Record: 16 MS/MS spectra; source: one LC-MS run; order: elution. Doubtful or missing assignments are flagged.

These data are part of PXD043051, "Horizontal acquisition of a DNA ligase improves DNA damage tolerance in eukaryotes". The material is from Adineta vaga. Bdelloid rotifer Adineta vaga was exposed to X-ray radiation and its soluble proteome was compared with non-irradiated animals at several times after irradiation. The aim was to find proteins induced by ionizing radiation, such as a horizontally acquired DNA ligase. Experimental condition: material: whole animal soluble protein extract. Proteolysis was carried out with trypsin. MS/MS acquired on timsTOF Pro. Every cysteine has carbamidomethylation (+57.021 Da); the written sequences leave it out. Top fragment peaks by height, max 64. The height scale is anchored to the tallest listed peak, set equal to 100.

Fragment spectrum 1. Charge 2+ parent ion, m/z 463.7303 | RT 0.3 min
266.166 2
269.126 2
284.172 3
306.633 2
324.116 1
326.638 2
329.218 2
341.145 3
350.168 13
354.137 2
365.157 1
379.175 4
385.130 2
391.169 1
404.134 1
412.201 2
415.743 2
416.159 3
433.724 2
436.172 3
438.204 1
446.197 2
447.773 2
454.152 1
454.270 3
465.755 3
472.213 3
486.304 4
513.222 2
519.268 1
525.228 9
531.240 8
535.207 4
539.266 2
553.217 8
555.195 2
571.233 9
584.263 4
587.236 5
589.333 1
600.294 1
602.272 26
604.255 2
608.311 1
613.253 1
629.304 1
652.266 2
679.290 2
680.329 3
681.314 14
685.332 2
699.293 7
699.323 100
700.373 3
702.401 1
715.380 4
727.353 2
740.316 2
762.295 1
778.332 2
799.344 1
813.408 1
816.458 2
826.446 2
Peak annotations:
ion	m/z
y2+ +HK	284.172
y4+ +SC	531.240
y5+ +A	602.272
y6+ +P	699.323
y6++	350.168
y4-H2O+	513.222
y5-H2O+	584.263
y6-H2O+	681.314
internal SCH	385.130
internal PASC	416.159
internal PASCH	553.217
What it could be: {"NIPASCHK": "almost certain, 98%"}
Intensity explained: 58%
Bond coverage: 4 of 7

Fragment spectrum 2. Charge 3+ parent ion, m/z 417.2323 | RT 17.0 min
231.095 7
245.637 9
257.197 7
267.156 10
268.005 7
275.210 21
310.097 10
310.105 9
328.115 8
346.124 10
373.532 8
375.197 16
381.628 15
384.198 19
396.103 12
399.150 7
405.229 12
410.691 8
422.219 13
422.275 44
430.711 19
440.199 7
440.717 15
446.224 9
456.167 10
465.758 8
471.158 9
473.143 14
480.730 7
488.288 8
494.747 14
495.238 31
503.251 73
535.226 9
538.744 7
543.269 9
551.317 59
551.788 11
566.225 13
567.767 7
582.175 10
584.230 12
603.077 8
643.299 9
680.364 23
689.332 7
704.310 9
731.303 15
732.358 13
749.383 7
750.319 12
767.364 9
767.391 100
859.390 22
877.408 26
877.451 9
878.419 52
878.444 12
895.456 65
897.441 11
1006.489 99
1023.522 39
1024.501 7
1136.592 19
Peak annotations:
ion	m/z
y2+ +KK	275.210
y3+ +F	422.275
y4+ +E	551.317
y5+ +E	680.364
y6+ +S	767.391
y6++	384.198
y7+ +Q	895.456
y8+ +Q	1023.522
y9+ +L	1136.592
y2-H2O+	257.197
y4-H2O++	267.156
y6-H2O+	749.383
y6-H2O++	375.197
y7-H2O+	877.451
y7-NH3+	878.419
y8-NH3+	1006.489
y8-H2O++	503.251
internal SEE-H2O	328.115
internal SEE	346.124
What it could be: {"LLQQSEEFKK": "almost certain, 99%"}
Intensity explained: 57%
Bond coverage: 8 of 9

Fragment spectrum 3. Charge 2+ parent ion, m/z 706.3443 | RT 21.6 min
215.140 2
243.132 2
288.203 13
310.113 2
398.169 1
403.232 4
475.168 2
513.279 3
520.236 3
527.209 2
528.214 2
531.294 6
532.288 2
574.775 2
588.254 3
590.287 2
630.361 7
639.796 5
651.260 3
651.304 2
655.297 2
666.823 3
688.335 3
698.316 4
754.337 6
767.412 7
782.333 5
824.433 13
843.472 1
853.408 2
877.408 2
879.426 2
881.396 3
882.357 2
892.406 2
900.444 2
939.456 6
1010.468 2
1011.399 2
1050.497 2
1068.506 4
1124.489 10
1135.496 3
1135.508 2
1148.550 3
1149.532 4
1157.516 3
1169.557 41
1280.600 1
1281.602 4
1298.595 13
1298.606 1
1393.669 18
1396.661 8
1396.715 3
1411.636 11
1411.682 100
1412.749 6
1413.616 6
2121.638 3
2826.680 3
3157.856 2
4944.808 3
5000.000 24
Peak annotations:
ion	m/z
y2+ +IR	288.203
y3+ +D	403.232
y4+ +Q	531.294
y5+ +V	630.361
y6+ +H	767.412
y7+ +G	824.433
y8+ +D	939.456
y9+ +E	1068.506
y10+ +T	1169.557
y11+ +E	1298.595
b2+ +IE	243.132
b5+ +TED	588.254
b7+ +GH	782.333
b8+ +V	881.396
b10+ +QD	1124.489
y4-H2O+	513.279
y9-H2O+	1050.497
y11-H2O+	1280.600
a2+	215.140
a7+	754.337
a8+	853.408
precursor+	1411.682
internal DGH	310.113
internal ETED	475.168
What it could be: {"IETEDGHVQDIR": "almost certain, 99%"}
Intensity explained: 62%
Bond coverage: 10 of 11

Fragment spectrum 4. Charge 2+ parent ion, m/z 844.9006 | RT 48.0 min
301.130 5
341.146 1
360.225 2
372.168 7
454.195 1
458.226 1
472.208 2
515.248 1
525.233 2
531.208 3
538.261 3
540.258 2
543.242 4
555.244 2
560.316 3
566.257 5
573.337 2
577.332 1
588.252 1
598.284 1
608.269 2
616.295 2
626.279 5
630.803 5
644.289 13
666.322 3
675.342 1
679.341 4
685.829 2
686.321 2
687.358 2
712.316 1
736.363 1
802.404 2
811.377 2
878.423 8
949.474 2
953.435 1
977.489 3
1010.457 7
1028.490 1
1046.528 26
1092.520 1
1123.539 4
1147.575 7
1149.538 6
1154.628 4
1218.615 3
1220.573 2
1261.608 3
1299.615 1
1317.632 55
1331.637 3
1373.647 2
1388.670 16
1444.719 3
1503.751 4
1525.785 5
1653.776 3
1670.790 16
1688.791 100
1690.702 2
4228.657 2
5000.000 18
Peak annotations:
ion	m/z
y5+	560.316
y6+ +D	675.342
y8+ +YD	953.435
y9+ +G	1010.457
y10+ +L	1123.539
y11++ +H	630.803
y12+ +A	1331.637
y12++	666.322
y13+ +I	1444.719
b5+	566.257
b6+ +L	679.341
b7+ +G	736.363
a5+	538.261
precursor+	1688.791
What it could be: {"EDIAHLGYDDIGNTR": "highly likely, 90%"}
Intensity explained: 35%
Bond coverage: 8 of 14
Probably mixed in: GEIGDATPFNDNVNVK [z=2] - y3+ 360.225, b5+ 472.208, b6+ 543.242, y5+ 573.337, b7+ 644.289, y7+ 802.404, y8+ 949.474, y9+ 1046.528, y10+ 1147.575, y11+ 1218.615, y14+ 1503.751

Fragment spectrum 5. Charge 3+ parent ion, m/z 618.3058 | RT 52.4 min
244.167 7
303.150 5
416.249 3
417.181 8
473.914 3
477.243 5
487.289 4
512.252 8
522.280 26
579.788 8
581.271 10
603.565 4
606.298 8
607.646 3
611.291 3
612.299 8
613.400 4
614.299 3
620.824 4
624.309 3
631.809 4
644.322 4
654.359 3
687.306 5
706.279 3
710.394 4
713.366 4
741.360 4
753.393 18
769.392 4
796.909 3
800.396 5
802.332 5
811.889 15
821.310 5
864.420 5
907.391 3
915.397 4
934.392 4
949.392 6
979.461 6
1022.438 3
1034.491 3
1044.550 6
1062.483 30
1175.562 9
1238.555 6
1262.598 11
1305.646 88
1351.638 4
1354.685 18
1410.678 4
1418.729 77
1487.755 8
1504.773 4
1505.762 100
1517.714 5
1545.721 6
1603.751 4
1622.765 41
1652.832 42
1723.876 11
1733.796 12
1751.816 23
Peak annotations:
ion	m/z
y2+ +PK	244.167
y9++	522.280
y10++ +D	579.788
y11+ +F	1305.646
y12+ +L	1418.729
y13+ +S	1505.762
y13++	753.393
y14+ +F	1652.832
y15+ +A	1723.876
y11-H2O++	644.322
y13-H2O+	1487.755
b4-H2O+	417.181
b8-H2O+	907.391
precursor-H2O+++	612.299
What it could be: {"EAFSLFDDRGDDKIPK": "almost certain, 99%"}
Intensity explained: 54%
Bond coverage: 8 of 15
Probably mixed in: VESGKLEEDWDFTAPK [z=3] - y4+ 416.249, y8+ 979.461, y14+ 1622.765, y15+ 1751.816

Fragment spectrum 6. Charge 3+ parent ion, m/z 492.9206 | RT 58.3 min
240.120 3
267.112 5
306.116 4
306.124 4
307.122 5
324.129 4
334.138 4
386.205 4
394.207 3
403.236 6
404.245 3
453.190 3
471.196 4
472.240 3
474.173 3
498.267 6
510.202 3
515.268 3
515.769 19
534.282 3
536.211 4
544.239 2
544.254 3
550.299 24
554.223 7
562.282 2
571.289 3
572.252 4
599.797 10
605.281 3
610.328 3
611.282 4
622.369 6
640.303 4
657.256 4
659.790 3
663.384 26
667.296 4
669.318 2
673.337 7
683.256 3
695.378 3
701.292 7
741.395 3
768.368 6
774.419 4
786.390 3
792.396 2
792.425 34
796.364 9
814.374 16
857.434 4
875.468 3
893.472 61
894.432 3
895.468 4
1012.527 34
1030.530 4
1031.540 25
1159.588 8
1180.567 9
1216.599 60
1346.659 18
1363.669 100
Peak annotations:
ion	m/z
y3+ +IDR	403.236
y4+ +F	550.299
y5+ +L	663.384
y6+ +E	792.425
y7+ +T	893.472
y8+ +H	1030.530
y8++	515.769
y9+ +E	1159.588
y10+ +G	1216.599
y11+ +F	1363.669
b7+	814.374
y3-NH3+	386.205
y6-H2O+	774.419
y7-H2O+	875.468
y8-H2O+	1012.527
y9-H2O++	571.289
y10-H2O++	599.797
y11-H2O++	673.337
b7-H2O+	796.364
internal GEH	324.129
internal FGE	334.138
internal FGEH	471.196
What it could be: {"LFGEHTELFIDR": "almost certain, 99%"}
Intensity explained: 70%
Bond coverage: 9 of 11

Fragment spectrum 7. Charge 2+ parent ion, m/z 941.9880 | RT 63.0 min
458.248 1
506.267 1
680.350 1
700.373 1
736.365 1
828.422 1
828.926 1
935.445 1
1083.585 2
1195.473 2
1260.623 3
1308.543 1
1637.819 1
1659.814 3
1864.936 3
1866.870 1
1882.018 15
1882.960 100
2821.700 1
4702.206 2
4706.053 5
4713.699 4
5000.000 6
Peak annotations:
ion	m/z
y4+	506.267
b6+	736.365
b11-H2O+	1260.623
b12-H2O++	680.350
precursor+	1882.960
What it could be: {"RLSYTDELQATVMEVK": "about even, 60%"}

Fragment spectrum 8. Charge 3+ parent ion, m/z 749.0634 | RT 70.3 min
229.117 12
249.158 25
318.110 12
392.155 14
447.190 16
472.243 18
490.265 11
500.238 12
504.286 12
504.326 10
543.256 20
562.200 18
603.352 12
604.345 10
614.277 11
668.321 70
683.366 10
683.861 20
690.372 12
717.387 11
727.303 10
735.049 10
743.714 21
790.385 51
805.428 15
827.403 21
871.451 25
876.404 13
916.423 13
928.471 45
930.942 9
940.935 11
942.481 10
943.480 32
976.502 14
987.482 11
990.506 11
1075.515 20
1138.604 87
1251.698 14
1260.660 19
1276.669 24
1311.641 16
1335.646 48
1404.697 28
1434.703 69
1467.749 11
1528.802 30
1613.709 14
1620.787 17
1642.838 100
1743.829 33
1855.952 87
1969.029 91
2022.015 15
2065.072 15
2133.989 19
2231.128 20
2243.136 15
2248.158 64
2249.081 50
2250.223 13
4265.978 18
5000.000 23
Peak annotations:
ion	m/z
y5+	604.345
y8+ +NHS	942.481
y11+ +VPI	1251.698
y13++ +GG	683.366
y14+ +Y	1528.802
y15+ +N	1642.838
y16++ +V	871.451
y17+ +N	1855.952
y17++	928.471
y18+ +I	1969.029
b4+	504.286
b5+ +V	603.352
b6+ +N	717.387
b17++	943.480
y4-NH3+	490.265
y19-NH3+	2065.072
b9-H2O+	976.502
a2+	249.158
internal NYGG	392.155
What it could be: {"YLINVNYGGVPINHSPFNVK": "almost certain, 98%"}
Intensity explained: 35%
Bond coverage: 10 of 19

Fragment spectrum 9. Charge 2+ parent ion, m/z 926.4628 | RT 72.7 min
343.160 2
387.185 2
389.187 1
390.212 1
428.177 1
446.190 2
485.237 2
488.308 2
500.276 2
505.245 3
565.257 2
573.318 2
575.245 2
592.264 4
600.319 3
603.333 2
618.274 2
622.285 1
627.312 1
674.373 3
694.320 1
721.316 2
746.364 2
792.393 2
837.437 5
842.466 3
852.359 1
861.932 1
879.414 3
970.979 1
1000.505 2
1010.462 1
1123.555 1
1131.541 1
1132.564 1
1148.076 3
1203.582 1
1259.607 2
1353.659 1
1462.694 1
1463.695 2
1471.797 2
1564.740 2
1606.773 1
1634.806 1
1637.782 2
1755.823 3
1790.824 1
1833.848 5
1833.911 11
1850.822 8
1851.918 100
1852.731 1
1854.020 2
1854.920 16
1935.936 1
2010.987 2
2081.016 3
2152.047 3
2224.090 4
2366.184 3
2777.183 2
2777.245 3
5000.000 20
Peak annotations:
ion	m/z
y3+ +GWK	390.212
y4+ +D	505.245
y5+ +S	592.264
y7+ +SL	792.393
y8+ +S	879.414
y9+ +M	1010.462
y10+ +L	1123.555
y15++	861.932
b3+ +EKE	387.185
b4+ +I	500.276
b7+ +TQL	842.466
b13+	1462.694
y5-NH3+	575.245
precursor+	1851.918
What it could be: {"EKEITQLMSSLSDGWK": "highly likely, 90%"}
Intensity explained: 46%
Bond coverage: 10 of 15
Probably mixed in: SEATGFGAMYYADEVLK [z=2] - b5+ 446.190, y4+ 488.308, y5+ 603.333, y6+ 674.373, b8+ 721.316, y7+ 837.437, b9+ 852.359, y9+ 1131.541, y13+ 1463.695, y14+ 1564.740

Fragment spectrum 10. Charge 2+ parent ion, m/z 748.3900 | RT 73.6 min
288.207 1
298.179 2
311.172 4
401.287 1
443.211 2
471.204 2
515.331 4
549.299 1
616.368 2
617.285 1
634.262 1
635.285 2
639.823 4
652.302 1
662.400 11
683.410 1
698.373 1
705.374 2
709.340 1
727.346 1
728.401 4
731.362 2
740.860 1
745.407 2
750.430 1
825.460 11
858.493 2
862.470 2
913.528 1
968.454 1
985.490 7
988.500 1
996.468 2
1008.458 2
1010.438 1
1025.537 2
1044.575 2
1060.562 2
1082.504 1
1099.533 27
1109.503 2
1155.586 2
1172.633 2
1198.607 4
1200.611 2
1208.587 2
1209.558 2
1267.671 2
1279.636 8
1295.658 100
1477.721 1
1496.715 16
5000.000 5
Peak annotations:
ion	m/z
y2+ +IR	288.207
y3+ +I	401.287
y4+ +N	515.331
y5+ +F	662.400
y6+ +Y	825.460
y7+ +C	985.490
y8+ +N	1099.533
y9+ +V	1198.607
y10+ +P	1295.658
b3+ +SLP	298.179
b10+	1208.587
y7-NH3+	968.454
y8-NH3+	1082.504
y10-NH3++	639.823
internal PVN	311.172
internal PVNC	471.204
internal PVNCY	634.262
What it could be: {"SLPVNCYFNIIR": "almost certain, 99%"}
Intensity explained: 69%
Bond coverage: 9 of 11

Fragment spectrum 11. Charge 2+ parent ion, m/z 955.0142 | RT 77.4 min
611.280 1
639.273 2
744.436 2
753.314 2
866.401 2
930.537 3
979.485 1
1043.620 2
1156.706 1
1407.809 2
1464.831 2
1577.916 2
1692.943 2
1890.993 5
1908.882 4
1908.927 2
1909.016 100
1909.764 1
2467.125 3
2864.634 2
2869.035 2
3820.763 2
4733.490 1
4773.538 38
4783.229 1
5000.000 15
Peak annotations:
ion	m/z
y6+	744.436
y8+ +SV	930.537
y9+ +L	1043.620
y10+ +L	1156.706
y12+ +HN	1407.809
y13+ +G	1464.831
y14+ +L	1577.916
y15+ +D	1692.943
b6+	639.273
b7+ +N	753.314
b8+ +L	866.401
b9+ +L	979.485
a6+	611.280
precursor+	1909.016
What it could be: {"TDDLGHNLLSVQNLLTR": "highly likely, 90%"}
Intensity explained: 62%
Bond coverage: 9 of 16

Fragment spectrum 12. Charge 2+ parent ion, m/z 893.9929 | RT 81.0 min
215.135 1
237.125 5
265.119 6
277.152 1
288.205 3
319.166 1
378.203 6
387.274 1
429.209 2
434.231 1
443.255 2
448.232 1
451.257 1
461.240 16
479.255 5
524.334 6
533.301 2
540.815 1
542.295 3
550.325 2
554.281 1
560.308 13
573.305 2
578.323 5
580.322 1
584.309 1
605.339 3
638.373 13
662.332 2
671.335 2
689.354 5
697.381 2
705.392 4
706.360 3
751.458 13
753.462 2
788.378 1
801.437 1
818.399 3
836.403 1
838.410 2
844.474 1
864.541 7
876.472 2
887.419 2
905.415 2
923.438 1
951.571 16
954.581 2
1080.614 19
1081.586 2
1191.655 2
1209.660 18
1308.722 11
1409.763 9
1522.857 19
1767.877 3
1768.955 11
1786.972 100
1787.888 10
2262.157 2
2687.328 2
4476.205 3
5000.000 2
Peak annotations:
ion	m/z
y2+ +LR	288.205
y3+ +V	387.274
y4+ +H	524.334
y5+ +N	638.373
y6+ +L	751.458
y7+ +I	864.541
y8+ +S	951.571
y9+ +E	1080.614
y9++	540.815
y10+ +E	1209.660
y10++	605.339
y11+ +V	1308.722
y12+ +T	1409.763
y12++	705.392
y13+ +L	1522.857
b2+ +TY	265.119
b3+ +L	378.203
b4+ +T	479.255
b5+ +V	578.323
b7+ +EE	836.403
b8+ +S	923.438
y10-H2O+	1191.655
b4-H2O+	461.240
b5-H2O+	560.308
b6-H2O+	689.354
b7-H2O+	818.399
b8-H2O+	905.415
a2+	237.125
a4+	451.257
a5+	550.325
precursor+	1786.972
What it could be: {"TYLTVEESILNHVLR": "almost certain, 99%"}
Intensity explained: 80%
Bond coverage: 12 of 14

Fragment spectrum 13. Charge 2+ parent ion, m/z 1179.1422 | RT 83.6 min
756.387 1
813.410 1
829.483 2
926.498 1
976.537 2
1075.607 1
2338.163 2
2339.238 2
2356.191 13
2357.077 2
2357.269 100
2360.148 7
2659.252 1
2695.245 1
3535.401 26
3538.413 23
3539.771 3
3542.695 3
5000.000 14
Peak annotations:
ion	m/z
y7+	829.483
y8+ +F	976.537
y9+ +V	1075.607
b7+	756.387
b8+ +G	813.410
b9+ +I	926.498
precursor+	2357.269
What it could be: {"AKDLNDVGIQVEVFPILTETR": "highly likely, 90%"}
Intensity explained: 53%
Bond coverage: 6 of 20

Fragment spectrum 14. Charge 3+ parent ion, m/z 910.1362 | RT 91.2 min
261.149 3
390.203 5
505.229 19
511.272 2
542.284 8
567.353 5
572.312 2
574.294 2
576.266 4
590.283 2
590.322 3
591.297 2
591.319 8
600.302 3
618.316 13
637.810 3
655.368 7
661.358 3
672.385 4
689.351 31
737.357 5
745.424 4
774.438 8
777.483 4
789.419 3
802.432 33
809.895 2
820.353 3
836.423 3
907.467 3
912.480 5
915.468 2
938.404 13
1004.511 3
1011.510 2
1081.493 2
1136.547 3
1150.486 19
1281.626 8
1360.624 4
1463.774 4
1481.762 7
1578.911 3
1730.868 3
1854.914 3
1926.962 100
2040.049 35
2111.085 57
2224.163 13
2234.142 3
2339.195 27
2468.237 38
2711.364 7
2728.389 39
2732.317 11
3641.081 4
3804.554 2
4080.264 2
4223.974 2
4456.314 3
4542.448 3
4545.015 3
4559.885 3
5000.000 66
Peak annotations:
ion	m/z
y7+	938.404
y9+ +PD	1150.486
y11+ +PL	1360.624
y15++	915.468
y16+ +P	1926.962
y17+ +L	2040.049
y18+ +A	2111.085
y19+ +I	2224.163
y20+ +D	2339.195
y21+ +E	2468.237
b3+ +FLE	390.203
b4+ +D	505.229
b5+ +I	618.316
b6+ +A	689.351
b7+ +L	802.432
b14+	1578.911
b5-H2O+	600.302
a5+	590.322
a6+	661.358
a7+	774.438
precursor+	2728.389
internal PVLEK	567.353
What it could be: {"FLEDIALPVLEKPLPDPVEDCYR": "almost certain, 99%"}
Intensity explained: 68%
Bond coverage: 10 of 22
Probably mixed in: FITILDPAIDSEEPNYAVFTEGQR [z=3] - y6+ 737.357, y7+ 836.423, y8+ 907.467, y11+ 1281.626

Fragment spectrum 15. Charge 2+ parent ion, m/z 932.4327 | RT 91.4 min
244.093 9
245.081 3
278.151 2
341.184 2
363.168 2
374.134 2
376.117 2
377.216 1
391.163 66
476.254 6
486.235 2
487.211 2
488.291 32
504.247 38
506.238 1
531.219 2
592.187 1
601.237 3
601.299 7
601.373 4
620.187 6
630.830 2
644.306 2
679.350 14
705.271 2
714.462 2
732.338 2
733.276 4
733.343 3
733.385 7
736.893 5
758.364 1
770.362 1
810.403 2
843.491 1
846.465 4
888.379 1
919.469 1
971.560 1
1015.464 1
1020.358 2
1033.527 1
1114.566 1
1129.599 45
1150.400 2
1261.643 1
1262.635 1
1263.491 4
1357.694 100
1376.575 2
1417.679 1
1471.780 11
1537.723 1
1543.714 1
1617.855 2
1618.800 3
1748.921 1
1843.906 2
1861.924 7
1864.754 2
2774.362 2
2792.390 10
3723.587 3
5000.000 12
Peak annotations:
ion	m/z
y2+ +MK	278.151
y4+ +PI	488.291
y5+ +I	601.373
y6+ +L	714.462
y7+ +E	843.491
y8+ +Q	971.560
y13++	810.403
b2+ +DE	245.081
b3+ +M	376.117
b5+ +DE	620.187
b6+ +I	733.276
b9+ +CQE	1150.400
b10+ +L	1263.491
b11+ +I	1376.575
y9-NH3+	1114.566
a6+	705.271
What it could be: {"DEMDEICQELIPIMK": "highly likely, 90%"}
Intensity explained: 15%
Bond coverage: 10 of 14

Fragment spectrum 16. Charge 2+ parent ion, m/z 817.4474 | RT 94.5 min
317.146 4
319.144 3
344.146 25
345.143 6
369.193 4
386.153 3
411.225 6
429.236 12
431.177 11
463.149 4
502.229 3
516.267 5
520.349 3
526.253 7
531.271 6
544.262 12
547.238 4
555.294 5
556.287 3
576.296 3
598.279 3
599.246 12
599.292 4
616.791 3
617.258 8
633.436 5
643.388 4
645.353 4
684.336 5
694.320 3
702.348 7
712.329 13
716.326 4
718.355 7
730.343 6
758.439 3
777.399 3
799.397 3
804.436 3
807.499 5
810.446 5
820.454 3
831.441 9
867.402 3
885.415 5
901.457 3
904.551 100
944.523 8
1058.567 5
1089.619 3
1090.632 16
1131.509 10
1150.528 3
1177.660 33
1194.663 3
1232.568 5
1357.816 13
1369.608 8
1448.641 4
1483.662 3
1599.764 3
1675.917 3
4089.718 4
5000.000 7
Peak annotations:
ion	m/z
y4+	520.349
y5+ +I	633.436
y7+ +SS	807.499
y8+ +P	904.551
y9+ +W	1090.632
y10+ +S	1177.660
b3+ +LDD	344.146
b5+ +IS	544.262
b6+ +W	730.343
b5-H2O+	526.253
b6-H2O+	712.329
a5+	516.267
a6+	702.348
internal DDIS	431.177
internal DISW	502.229
What it could be: {"LDDISWPSSIFLLK": "almost certain, 99%"}
Intensity explained: 51%
Bond coverage: 7 of 13